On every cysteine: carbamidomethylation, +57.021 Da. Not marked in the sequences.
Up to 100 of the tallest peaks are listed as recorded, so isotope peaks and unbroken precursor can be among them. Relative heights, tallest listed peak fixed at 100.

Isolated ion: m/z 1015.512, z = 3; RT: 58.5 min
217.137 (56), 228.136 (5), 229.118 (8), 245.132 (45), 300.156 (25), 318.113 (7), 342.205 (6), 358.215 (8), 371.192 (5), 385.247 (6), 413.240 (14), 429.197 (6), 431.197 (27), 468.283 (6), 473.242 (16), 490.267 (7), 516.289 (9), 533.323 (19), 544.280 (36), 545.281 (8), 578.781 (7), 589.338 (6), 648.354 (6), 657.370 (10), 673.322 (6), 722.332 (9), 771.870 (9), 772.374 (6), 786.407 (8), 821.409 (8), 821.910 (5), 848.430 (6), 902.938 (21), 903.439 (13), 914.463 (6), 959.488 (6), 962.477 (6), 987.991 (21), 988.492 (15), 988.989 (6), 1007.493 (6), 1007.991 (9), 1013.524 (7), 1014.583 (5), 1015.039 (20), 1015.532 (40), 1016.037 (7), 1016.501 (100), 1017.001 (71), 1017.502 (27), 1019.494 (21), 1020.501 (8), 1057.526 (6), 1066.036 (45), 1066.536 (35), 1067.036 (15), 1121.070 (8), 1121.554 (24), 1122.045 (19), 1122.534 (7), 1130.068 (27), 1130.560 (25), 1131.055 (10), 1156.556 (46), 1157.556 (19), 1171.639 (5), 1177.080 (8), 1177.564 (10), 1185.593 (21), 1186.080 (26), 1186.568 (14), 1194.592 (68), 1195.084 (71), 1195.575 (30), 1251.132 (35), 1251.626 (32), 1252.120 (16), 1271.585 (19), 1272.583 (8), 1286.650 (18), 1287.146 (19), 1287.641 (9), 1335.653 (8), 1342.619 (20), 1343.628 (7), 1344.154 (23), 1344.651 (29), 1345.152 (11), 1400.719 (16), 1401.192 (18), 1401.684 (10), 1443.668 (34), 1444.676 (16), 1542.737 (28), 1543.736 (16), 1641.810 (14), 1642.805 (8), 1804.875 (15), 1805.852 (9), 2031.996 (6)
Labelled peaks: 533.323 [y4]; 648.354 [y5 +D]; 848.430 [y7 +AE]; 962.477 [y8 +N]; 1019.494 [y9 +G]; 1156.556 [y10 +H]; 578.781 [y10 2+]; 1271.585 [y11 +D]; 1342.619 [y12 +A]; 1443.668 [y13 +T]; 722.332 [y13 2+]; 1542.737 [y14 +V]; 771.870 [y14 2+]; 1641.810 [y15 +V]; 821.409 [y15 2+]; 1804.875 [y16 +Y]; 902.938 [y16 2+]; 959.488 [y17 2+ +I]; 987.991 [y18 2+ +G]; 2031.996 [y19 +G]; 1066.036 [y20 2+ +V]; 1130.068 [y21 2+ +Q]; 1194.592 [y22 2+ +E]; 1251.132 [y23 2+ +I]; 1286.650 [y24 2+ +A]; 1344.154 [y25 2+ +D]; 1400.719 [y26 2+ +L]; 245.132 [b2 +MI]; 358.215 [b3 +L]; 473.242 [b4 +D]; 544.280 [b5 +A]; 657.370 [b6 +I]; 786.407 [b7 +E]; 914.463 [b8 +Q]; 1013.524 [b9 +V]; 516.289 [y4-NH3]; 1007.493 [y19-H2O 2+]; 1007.991 [y19-NH3 2+]; 1057.526 [y20-NH3 2+]; 1121.070 [y21-H2O 2+]; 1121.554 [y21-NH3 2+]; 1185.593 [y22-H2O 2+]; 1186.080 [y22-NH3 2+]; 1335.653 [y25-NH3 2+]; 217.137 [a2]; 228.136 [int. QV]; 229.118 [int. LD]; 300.156 [int. LDA]; 342.205 [int. ILD]; 371.192 [int. IEQ]; 413.240 [int. ILDA]; 429.197 [int. DAIE]; 545.281 [b5 M+1]; 772.374 [y14 2+ M+1]; 821.910 [y15 2+ M+1]; 903.439 [y16 2+ M+1]; 988.492 [y18 2+ M+1]; 988.989 [y18 2+ M+2]; 1020.501 [y9 M+1]; 1066.536 [y20 2+ M+1]; 1067.036 [y20 2+ M+2]; 1130.560 [y21 2+ M+1]; 1131.055 [y21 2+ M+2]; 1157.556 [y10 M+1]; 1195.084 [y22 2+ M+1]; 1251.626 [y23 2+ M+1]; 1252.120 [y23 2+ M+2]; 1272.583 [y11 M+1]; 1287.146 [y24 2+ M+1]; 1287.641 [y24 2+ M+2]; 1343.628 [y12 M+1]; 1344.651 [y25 2+ M+1]; 1345.152 [y25 2+ M+2]; 1444.676 [y13 M+1]; 1543.736 [y14 M+1]; 1642.805 [y15 M+1]
Candidate: MILDAIEQVGGIYVVTADHGNAEDMVKR
Confidence: 0.99
Modifications: none
Monoisotopic mass: 3043.5107 Da
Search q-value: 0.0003
Precursor neutral mass: 3043.514 Da

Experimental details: Digestion of the proteins employed trypsin. Measured on Q Exactive HF.